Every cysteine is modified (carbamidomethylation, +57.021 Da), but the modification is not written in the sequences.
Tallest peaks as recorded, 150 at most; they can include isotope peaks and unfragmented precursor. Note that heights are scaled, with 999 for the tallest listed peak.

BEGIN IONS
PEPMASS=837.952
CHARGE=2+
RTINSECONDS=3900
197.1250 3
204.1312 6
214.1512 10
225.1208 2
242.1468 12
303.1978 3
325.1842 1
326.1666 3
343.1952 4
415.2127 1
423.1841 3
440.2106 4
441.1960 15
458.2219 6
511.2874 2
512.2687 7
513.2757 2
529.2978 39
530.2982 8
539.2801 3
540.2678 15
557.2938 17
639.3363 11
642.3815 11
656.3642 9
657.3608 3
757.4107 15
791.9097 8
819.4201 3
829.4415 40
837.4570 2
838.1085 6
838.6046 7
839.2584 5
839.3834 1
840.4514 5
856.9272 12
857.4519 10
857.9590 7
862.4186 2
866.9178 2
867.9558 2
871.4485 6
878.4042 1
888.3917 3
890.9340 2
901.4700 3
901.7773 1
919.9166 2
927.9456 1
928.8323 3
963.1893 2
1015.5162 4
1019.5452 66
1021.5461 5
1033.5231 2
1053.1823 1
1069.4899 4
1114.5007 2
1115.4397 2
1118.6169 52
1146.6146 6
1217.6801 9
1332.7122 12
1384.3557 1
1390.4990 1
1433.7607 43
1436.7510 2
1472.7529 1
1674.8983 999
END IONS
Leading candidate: QLTDVVYVDLPEVGK - 99%
Modified residues: none | Formula: C76H123N17O25 | Monoisotopic mass: 1673.8876 Da | Intensity explained: 93% | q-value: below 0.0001 | Source protein: Probable glycine cleavage system H protein (gcvH, A0A1N5T175) | Position in protein: 35-49 | Species: Cuniculiplasma divulgatum | Order taken from the database: Q1-L2, P11-E12, G14-K15
Peaks accounted for: [(204.1312, "y2"), (214.1512, "a2"), (225.1208, "b2-NH3"), (242.1468, "b2"), (303.1978, "y3"), (325.1842, "b3-H2O"), (326.1666, "b3-NH3"), (343.1952, "b3"), (415.2127, "y4-NH3"), (440.2106, "b4-H2O"), (441.1960, "b4-NH3"), (458.2219, "b4"), (511.2874, "y5-H2O"), (512.2687, "y5-NH3"), (513.2757, "y5-NH3 isotope"), (529.2978, "y5"), (530.2982, "y5 isotope"), (539.2801, "b5-H2O"), (540.2678, "b5-NH3"), (557.2938, "b5"), (639.3363, "b6-NH3"), (642.3815, "y6"), (656.3642, "b6"), (757.4107, "y7"), (819.4201, "b7"), (829.4415, "p-NH3²⁺"), (901.4700, "b8-NH3"), (1015.5162, "b9-H2O"), (1019.5452, "y9"), (1033.5231, "b9"), (1118.6169, "y10"), (1146.6146, "b10"), (1217.6801, "y11"), (1332.7122, "y12"), (1433.7607, "y13"), (1674.8983, "p")]

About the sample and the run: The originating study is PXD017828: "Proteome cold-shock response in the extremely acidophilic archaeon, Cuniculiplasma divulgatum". The sample comes from Cuniculiplasma divulgatum. Recorded for this sample: strain: S5 (JCM 30642T); material: cells; medium: modified DSMZ medium 88. Proteolysis was carried out with trypsin.